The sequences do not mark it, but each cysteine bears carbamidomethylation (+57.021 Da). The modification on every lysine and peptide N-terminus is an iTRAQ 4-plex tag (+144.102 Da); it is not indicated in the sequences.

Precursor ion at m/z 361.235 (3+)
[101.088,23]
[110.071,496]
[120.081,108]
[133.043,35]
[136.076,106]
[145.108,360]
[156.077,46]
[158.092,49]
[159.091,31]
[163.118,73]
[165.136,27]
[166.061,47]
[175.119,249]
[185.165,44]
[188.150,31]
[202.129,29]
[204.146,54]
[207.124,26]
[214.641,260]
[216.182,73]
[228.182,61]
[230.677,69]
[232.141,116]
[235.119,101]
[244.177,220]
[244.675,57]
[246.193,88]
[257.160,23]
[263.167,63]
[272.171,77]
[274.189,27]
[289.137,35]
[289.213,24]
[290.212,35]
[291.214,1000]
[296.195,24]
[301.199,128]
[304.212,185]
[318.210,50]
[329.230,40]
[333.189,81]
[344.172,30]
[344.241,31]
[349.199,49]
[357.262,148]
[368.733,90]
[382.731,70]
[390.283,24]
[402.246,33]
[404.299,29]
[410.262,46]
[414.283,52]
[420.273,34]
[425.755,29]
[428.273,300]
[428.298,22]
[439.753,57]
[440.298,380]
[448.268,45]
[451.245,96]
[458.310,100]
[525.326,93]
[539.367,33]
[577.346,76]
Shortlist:
* VITVPHK, probable, 90%
PTMs: only the fixed ones | Formula: C45[13C]6H88N12[15N]2O11 | Calculated monoisotopic mass: 1080.6899 Da | Intensity explained: 57% | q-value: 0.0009 | From protein: Metaxin-1 (Mtx1, A0A6I8MWZ8) | Protein's organism: Mus musculus | Neutral mass: 1080.683 Da | Residues the ladder does not order: none
Peak labels: y_1 at 291.214 | y_2 at 428.273 | y_2^2+ at 214.641 | y_3 at 525.326 | y_3^2+ at 263.167 | b_1 at 244.177 | b_2 at 357.262 | b_3 at 458.310 | y_1-NH3 at 274.189 | y_2-H2O at 410.262 | b_3-H2O at 440.298 | b_4-H2O at 539.367 | a_1 at 216.182 | internal-PH-CO at 207.124 | internal-PH at 235.119 | Imm-H at 110.071 | whole tag at 145.108

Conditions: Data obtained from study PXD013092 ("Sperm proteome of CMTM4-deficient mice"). Sampled organism(s): Mus musculus. Sample conditions: material: sperm; itraq mix: Cmtm4 knockout and wild type. Protein cleavage by trypsin. Instrument: Q Exactive.